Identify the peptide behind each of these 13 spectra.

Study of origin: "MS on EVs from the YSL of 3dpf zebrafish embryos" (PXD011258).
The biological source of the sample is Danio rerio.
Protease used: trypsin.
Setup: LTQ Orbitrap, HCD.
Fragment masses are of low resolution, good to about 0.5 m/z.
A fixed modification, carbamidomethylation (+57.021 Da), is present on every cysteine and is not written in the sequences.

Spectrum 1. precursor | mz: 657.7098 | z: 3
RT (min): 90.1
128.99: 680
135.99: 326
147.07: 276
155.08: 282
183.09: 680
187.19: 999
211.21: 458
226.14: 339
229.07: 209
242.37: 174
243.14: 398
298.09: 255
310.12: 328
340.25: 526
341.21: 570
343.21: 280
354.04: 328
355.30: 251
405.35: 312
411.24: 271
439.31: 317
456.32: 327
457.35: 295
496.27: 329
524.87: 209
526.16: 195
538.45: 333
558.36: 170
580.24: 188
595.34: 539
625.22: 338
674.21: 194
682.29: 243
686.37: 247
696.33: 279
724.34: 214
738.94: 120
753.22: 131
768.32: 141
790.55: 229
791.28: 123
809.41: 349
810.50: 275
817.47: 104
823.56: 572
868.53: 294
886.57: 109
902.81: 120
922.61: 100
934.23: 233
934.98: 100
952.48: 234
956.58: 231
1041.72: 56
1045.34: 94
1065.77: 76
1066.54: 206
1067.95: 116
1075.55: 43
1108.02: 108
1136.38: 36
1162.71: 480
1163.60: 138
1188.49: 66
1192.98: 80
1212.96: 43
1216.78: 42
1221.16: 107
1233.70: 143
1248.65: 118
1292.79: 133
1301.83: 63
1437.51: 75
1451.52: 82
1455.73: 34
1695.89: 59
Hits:
* TLKLPGAQPLEVVESVYK (firm, 99%)
Organism: Danio rerio; Order not fixed by the main ion series: T1-K3, P5-A7, S15-V16
Identified fragments:
y1-H2O: 128.99
imm(Y): 135.99
y1: 147.07
a2: 187.19
b4²⁺: 229.07
y2: 310.12
b7²⁺: 341.21
b3: 343.21
b8²⁺: 405.35
b4-NH3: 439.31
b4: 456.32
y4: 496.27
y5: 625.22
b13²⁺: 674.21
y6: 724.34
b8: 809.41
y7: 823.56
y8: 952.48
y9: 1065.77
y10: 1162.71
y10 isotope: 1163.60

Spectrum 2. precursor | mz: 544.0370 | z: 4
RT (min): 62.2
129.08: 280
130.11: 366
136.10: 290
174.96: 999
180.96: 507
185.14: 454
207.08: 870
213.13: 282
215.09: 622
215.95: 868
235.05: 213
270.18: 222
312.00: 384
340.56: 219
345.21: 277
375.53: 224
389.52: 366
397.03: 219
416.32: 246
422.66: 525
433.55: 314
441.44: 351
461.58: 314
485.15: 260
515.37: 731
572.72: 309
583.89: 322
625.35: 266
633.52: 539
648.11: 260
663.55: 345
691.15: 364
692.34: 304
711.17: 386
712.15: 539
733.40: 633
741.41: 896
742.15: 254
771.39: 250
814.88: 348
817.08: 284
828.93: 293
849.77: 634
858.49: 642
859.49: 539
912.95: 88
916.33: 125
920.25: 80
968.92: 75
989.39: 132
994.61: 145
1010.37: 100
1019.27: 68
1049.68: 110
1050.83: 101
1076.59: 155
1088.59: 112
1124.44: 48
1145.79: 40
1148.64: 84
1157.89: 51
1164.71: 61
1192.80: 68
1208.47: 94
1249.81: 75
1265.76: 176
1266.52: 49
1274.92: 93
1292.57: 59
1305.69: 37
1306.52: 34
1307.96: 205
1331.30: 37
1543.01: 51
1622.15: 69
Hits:
* SQELSFTDVHFRPGQIRR (firm, 99%)
Organism: Danio rerio; Order not fixed by the main ion series: S1-Q2, F11-R17
Identified fragments:
y1: 174.96
b2: 215.95
b3: 345.21
y9³⁺: 389.52
y10³⁺: 422.66
y8²⁺: 515.37
b10²⁺ or y14³⁺: 572.72
y9²⁺: 583.89
y10²⁺: 633.52
y11²⁺: 691.15
y12²⁺: 741.41
y13²⁺: 814.88
y14²⁺: 858.49
b16-H2O²⁺: 912.95
b9-H2O: 989.39
y10: 1265.76

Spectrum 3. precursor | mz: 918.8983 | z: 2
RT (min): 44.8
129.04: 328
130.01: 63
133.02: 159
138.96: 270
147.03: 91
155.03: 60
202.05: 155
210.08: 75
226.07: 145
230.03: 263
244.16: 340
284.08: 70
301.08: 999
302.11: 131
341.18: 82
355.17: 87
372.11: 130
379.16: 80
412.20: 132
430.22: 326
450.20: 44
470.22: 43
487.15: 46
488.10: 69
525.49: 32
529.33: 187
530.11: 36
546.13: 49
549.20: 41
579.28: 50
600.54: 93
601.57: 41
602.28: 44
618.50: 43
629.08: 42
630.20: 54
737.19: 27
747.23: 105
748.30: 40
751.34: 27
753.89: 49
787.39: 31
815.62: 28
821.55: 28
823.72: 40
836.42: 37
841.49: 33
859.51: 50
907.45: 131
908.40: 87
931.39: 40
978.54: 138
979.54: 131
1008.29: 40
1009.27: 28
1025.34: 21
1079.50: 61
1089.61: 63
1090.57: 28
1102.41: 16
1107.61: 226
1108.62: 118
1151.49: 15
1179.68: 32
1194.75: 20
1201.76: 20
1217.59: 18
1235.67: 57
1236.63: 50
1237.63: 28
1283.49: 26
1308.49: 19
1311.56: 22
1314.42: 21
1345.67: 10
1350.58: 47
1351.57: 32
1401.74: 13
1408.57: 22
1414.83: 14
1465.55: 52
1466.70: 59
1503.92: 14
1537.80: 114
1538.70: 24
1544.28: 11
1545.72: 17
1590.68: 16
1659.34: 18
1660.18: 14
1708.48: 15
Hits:
* QSSEPSGWAPCYAGDPK (good, 90%)
Organism: Danio rerio; Order not fixed by the main ion series: Q1-P5, S6-W8, P10-Y12, A13-D15
Identified fragments:
y1-H2O: 129.04
y1: 147.03
y2-H2O: 226.07
y2: 244.16
y3-H2O: 341.18
y5-NH3: 470.22
y5: 487.15
b5: 529.33
b8-H2O: 841.49
b8: 859.51
y8: 907.45
y8 isotope: 908.40
y9: 978.54
b12: 1350.58
b12 isotope: 1351.57

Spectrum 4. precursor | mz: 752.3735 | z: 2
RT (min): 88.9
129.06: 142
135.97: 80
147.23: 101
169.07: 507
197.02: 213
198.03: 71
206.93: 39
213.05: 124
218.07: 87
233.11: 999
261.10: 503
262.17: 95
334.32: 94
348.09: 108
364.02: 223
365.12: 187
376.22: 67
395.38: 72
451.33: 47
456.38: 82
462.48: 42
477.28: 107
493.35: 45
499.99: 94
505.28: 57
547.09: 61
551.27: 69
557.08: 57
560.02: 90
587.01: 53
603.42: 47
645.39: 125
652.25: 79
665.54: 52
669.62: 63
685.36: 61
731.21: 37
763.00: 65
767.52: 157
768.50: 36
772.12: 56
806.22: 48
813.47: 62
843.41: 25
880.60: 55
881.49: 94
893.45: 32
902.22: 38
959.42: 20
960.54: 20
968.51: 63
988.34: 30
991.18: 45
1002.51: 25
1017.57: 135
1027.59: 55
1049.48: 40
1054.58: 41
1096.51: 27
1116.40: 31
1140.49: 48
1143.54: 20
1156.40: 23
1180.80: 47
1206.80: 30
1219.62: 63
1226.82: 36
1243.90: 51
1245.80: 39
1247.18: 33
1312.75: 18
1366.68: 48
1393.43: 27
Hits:
* M(ox)LSEFLSESVFAK (firm, 99%)
Organism: Danio rerio; Order not fixed by the main ion series: M1-L2, S7-E8, S9-F11
Identified fragments:
y1-H2O: 129.06
y1: 147.23
y2: 218.07
a2: 233.11
b2: 261.10
b3: 348.09
b4: 477.28
y5: 551.27
y7: 767.52
y7 isotope: 768.50
b7-H2O: 806.22
y8: 880.60
y9: 1027.59

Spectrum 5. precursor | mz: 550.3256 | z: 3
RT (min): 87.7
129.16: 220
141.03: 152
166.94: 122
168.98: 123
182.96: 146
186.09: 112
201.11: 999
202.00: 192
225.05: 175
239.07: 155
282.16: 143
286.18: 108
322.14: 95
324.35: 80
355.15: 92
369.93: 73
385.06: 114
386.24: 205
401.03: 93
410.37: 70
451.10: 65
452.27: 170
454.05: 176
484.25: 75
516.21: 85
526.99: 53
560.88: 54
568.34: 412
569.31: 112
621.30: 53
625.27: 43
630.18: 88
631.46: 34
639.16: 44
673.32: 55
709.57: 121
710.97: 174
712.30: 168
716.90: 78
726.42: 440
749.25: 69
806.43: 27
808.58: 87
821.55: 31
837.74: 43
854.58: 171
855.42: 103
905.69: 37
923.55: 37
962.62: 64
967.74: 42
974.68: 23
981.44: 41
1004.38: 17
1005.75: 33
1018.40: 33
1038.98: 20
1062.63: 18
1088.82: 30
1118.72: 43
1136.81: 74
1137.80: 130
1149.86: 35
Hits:
* DLGDLPALKPILQQK (firm, 99%)
Organism: Danio rerio; Order not fixed by the main ion series: D1-L2, P6-A7, P10-I11, L12-K15
Identified fragments:
y1-H2O: 129.16
a2: 201.11
b3: 286.18
y3-NH3: 386.24
b4: 401.03
y8²⁺: 484.25
y4: 516.21
y10²⁺: 568.34
y11²⁺: 625.27
y6-NH3: 709.57
y13²⁺: 710.97
y6: 726.42
y7: 854.58
y7 isotope: 855.42
b9: 923.55
y8: 967.74
y10-NH3: 1118.72

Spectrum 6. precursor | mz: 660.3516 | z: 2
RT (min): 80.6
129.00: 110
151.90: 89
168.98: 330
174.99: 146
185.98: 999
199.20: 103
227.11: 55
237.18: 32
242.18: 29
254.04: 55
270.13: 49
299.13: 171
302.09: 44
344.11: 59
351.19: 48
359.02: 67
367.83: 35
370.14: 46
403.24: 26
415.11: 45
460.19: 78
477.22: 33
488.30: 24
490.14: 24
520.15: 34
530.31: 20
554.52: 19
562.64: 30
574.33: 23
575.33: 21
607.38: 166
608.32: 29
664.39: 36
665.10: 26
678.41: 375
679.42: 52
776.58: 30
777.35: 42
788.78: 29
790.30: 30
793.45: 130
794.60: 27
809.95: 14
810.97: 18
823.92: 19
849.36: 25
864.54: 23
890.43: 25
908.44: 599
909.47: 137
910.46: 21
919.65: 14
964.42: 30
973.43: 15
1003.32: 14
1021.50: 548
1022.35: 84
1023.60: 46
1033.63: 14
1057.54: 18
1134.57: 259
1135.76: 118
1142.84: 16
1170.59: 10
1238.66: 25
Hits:
* GQIIDDAFTLAR (firm, 99%)
Organism: Danio rerio; Order not fixed by the main ion series: G1-Q2, L10-A11
Identified fragments:
b2-NH3: 168.98
y1: 174.99
b2: 185.98
b3: 299.13
y3: 359.02
y4: 460.19
y5: 607.38
y5 isotope: 608.32
y6: 678.41
y6 isotope: 679.42
y7: 793.45
y7 isotope: 794.60
y8-H2O: 890.43
y8: 908.44
y8 isotope: 909.47
y9: 1021.50
y9 isotope: 1022.35
y10: 1134.57
y10 isotope: 1135.76

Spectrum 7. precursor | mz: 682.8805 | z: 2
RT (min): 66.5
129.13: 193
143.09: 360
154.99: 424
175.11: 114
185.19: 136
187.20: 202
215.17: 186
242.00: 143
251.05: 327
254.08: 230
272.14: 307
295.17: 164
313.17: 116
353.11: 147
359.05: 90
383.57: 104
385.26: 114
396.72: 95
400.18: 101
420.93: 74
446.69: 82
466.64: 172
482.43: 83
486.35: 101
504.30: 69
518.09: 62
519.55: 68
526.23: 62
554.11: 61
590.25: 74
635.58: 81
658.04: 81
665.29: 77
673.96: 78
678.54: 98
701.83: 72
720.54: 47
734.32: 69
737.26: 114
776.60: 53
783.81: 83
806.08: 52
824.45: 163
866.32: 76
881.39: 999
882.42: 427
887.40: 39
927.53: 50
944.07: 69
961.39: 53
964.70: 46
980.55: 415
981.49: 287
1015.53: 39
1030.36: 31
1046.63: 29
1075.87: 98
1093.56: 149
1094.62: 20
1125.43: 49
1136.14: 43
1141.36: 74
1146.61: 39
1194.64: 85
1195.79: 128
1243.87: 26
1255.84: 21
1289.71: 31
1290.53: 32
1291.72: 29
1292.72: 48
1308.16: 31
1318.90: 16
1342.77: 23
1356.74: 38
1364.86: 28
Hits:
* AVTIVGSYQLSAR (firm, 99%)
Organism: Danio rerio; Order not fixed by the main ion series: A1-V2, Y8-A12
Identified fragments:
a2: 143.09
y1: 175.11
b3-H2O: 254.08
b3: 272.14
b4: 385.26
precursor-H2O²⁺: 673.96
y6: 737.26
y7: 824.45
y8: 881.39
y8 isotope: 882.42
y9: 980.55
y9 isotope: 981.49
b10-NH3: 1015.53
y10: 1093.56
y10 isotope: 1094.62
y11: 1194.64

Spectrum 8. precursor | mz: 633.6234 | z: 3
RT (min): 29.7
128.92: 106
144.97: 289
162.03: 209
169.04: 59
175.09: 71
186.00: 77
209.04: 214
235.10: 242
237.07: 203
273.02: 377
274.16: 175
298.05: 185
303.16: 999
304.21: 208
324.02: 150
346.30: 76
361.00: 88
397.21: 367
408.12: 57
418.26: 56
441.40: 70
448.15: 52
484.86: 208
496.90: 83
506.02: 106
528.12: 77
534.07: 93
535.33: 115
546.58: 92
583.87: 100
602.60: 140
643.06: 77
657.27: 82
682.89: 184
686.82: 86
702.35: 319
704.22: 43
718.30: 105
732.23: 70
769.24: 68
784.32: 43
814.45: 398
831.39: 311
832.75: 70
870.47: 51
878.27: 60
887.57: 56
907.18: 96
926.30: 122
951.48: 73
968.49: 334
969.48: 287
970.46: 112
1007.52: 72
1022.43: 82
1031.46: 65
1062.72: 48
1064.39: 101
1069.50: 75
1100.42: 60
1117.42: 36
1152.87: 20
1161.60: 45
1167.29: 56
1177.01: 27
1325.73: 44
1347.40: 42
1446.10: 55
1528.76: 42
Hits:
* SGQYVCHVHEGVQDQR (firm, 99%)
Organism: Danio rerio; Order not fixed by the main ion series: S1-G2, Y4-V5, H7-V8, G11-D14
Identified fragments:
b2: 144.97
y1: 175.09
b3: 273.02
y2: 303.16
y8²⁺: 484.86
b5: 535.33
y10²⁺: 602.60
y11²⁺: 682.89
y6: 702.35
y7: 831.39
y8-NH3: 951.48
y8: 968.49

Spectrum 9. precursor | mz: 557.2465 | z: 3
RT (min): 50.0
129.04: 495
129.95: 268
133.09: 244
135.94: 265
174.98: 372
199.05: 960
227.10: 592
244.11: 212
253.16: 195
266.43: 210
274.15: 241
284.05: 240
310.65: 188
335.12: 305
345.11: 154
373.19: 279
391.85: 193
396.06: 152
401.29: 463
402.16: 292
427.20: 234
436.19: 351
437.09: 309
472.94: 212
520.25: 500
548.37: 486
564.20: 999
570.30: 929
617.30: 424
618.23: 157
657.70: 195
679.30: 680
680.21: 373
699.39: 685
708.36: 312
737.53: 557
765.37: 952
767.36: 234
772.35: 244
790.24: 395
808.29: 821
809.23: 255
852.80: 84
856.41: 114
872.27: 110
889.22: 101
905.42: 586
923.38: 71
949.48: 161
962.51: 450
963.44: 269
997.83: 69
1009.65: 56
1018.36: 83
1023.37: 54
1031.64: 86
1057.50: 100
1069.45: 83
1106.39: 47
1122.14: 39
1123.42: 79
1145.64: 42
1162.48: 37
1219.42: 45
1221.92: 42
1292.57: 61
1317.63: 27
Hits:
* RIMFCGPEDQTCR (firm, 99%)
Organism: Danio rerio; Order not fixed by the main ion series: R1-I2
Identified fragments:
a1: 129.04
b2²⁺: 135.94
y1: 174.98
b2-NH3: 253.16
y2: 335.12
a3: 373.19
b3: 401.29
y3: 436.19
y8-H2O²⁺: 472.94
b4: 548.37
y4: 564.20
y5: 679.30
y5 isotope: 680.21
b5: 708.36
b6: 765.37
y6: 808.29
y6 isotope: 809.23
y7: 905.42
y8: 962.51
y8 isotope: 963.44
b9: 1106.39
b11-H2O: 1317.63

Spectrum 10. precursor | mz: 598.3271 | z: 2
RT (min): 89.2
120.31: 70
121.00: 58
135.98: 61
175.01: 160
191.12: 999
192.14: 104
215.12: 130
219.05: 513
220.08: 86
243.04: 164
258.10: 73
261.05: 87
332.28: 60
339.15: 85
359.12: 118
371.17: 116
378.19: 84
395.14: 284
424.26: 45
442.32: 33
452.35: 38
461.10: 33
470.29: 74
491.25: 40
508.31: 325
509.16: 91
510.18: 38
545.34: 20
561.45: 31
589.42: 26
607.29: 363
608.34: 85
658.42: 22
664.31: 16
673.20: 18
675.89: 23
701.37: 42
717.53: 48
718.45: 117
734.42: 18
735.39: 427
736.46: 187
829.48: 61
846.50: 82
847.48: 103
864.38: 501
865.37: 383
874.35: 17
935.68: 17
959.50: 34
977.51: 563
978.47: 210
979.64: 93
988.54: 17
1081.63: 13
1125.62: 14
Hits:
* AFLEQVLGYR (firm, 99%)
Organism: Danio rerio; Order not fixed by the main ion series: A1-F2, G8-Y9
Identified fragments:
imm(Y): 135.98
y1: 175.01
a2: 191.12
b2: 219.05
b3: 332.28
y3-NH3: 378.19
y3: 395.14
b4: 461.10
y4-NH3: 491.25
y4: 508.31
y4 isotope: 509.16
y5: 607.29
y5 isotope: 608.34
y6: 735.39
y6 isotope: 736.46
y7: 864.38
y8-H2O: 959.50
y8: 977.51
y8 isotope: 978.47

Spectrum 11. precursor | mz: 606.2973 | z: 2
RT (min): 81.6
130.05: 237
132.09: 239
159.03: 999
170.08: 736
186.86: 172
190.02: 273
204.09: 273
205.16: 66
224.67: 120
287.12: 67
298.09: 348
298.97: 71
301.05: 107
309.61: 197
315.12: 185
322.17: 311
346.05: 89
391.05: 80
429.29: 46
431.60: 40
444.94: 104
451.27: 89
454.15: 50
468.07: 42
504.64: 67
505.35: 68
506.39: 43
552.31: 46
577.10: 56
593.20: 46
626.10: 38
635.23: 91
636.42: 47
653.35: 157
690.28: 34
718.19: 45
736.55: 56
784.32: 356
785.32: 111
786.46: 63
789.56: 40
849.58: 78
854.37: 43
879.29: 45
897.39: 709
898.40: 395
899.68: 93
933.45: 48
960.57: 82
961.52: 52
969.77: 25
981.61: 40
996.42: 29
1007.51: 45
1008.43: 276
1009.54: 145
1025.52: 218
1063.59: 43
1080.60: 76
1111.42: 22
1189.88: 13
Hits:
* WQLMTTEFR (firm, 99%)
Organism: Danio rerio; Order not fixed by the main ion series: F8-R9
Identified fragments:
a2: 287.12
b2-NH3: 298.09
b2: 315.12
y2: 322.17
y3: 451.27
y4: 552.31
y5-H2O: 635.23
y5-H2O isotope: 636.42
y5: 653.35
y6: 784.32
y6 isotope: 785.32
y7: 897.39
y7 isotope: 898.40
y8-H2O: 1007.51
y8-NH3: 1008.43
y8-NH3 isotope: 1009.54
y8: 1025.52

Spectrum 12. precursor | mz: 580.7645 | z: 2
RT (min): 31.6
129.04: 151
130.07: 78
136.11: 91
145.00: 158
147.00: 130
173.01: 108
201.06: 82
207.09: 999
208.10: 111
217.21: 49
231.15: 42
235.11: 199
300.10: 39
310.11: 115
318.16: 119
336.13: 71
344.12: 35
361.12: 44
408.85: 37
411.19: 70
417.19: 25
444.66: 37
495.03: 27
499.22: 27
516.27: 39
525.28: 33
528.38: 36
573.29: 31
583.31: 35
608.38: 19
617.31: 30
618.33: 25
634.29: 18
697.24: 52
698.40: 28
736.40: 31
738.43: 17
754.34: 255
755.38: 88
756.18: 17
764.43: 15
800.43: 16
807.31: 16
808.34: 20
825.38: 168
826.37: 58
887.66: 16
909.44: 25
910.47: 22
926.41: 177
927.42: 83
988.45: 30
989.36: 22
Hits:
* SFTAGDGNTYK (firm, 99%)
Organism: Danio rerio; Order not fixed by the main ion series: S1-F2, D6-G7
Identified fragments:
y1-H2O: 129.04
imm(Y): 136.11
y1: 147.00
a2: 207.09
b2-H2O: 217.21
b2: 235.11
y2: 310.11
b3-H2O: 318.16
b3: 336.13
y3: 411.19
y4: 525.28
y6: 697.24
y6 isotope: 698.40
y7-H2O: 736.40
y7: 754.34
y7 isotope: 755.38
y8-H2O: 807.31
y8-NH3: 808.34
y8: 825.38
y8 isotope: 826.37
y9-NH3: 909.44
y9: 926.41
y9 isotope: 927.42

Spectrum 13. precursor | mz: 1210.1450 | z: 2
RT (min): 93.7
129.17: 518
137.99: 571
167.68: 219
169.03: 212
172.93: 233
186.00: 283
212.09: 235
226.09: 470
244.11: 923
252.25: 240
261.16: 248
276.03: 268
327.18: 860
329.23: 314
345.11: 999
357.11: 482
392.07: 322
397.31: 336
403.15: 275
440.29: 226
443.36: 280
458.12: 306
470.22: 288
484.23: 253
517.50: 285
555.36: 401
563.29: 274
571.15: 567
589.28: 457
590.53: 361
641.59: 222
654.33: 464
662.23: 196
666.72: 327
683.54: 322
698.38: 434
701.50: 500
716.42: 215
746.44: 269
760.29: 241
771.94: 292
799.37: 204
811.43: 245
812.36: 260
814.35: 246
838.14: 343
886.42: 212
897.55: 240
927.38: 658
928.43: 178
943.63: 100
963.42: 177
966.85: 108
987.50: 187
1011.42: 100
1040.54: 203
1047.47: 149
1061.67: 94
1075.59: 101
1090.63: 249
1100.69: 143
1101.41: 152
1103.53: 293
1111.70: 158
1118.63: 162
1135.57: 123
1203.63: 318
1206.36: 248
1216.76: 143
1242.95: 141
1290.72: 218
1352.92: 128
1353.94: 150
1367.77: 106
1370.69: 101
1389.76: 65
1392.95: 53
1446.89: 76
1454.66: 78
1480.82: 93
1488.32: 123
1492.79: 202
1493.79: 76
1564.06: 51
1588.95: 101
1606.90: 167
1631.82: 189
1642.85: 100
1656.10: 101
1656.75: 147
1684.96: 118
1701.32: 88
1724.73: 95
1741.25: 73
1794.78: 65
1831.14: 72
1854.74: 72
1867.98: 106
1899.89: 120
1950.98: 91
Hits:
* DTQIKDILTTSPTAMTITIMPK (good, 90%)
Organism: Danio rerio; Order not fixed by the main ion series: D1-Q3, K5-I7, P12-I17, T18-M20, P21-K22
Identified fragments:
y2-H2O: 226.09
y2: 244.11
b3-H2O: 327.18
b3: 345.11
y3-H2O: 357.11
b4-H2O: 440.29
b4: 458.12
y4-H2O: 470.22
y5: 589.28
b7: 814.35
b8: 927.38
b8 isotope: 928.43
y9-H2O: 987.50
b9-NH3: 1011.42
b10-H2O: 1111.70
y11: 1203.63
y12: 1290.72
y14: 1492.79
y14 isotope: 1493.79